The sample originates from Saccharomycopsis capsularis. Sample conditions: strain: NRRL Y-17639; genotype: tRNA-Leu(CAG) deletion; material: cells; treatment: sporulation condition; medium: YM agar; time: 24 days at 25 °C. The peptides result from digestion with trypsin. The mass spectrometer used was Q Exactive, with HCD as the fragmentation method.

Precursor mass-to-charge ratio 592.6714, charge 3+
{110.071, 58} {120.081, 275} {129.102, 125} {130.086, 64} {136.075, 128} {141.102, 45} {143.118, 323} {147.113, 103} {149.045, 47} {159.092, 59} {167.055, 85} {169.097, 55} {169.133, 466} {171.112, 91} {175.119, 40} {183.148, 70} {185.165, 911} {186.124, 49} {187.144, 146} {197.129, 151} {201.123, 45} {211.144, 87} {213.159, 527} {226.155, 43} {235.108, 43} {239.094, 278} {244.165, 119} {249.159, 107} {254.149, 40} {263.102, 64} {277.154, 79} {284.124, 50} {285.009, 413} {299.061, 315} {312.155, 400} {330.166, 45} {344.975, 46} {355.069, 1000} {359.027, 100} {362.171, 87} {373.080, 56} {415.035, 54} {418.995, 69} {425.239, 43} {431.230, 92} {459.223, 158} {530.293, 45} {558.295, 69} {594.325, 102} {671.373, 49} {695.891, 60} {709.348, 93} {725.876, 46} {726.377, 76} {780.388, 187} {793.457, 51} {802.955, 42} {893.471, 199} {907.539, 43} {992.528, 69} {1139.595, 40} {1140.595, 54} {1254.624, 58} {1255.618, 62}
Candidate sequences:
1. IVLPVDFVIADK[Carbamidomethyl]FDK: medium
2. IVLPVDFVIADKFD[Carbamidomethyl]K: very low
Observed mass: 1774.992 Da
Interpreted peaks under the best match:
m/z 120.081: imm(F)
m/z 129.102: y1-H2O
m/z 130.086: y1-NH3
m/z 147.113: y1
m/z 185.165: a2
m/z 213.159: b2
m/z 312.155: int. PVD
m/z 362.171: int. VDF
m/z 425.239: int. LPVD
m/z 459.223: int. PVDF
m/z 558.295: int. PVDFV
m/z 594.325: y4
m/z 671.373: int. PVDFVI
m/z 709.348: y5
m/z 725.876: y12^2
m/z 726.377: y12^2+i
m/z 780.388: y6
m/z 893.471: y7
m/z 992.528: y8
m/z 1139.595: y9
m/z 1140.595: y9+i
m/z 1254.624: y10
m/z 1255.618: y10+i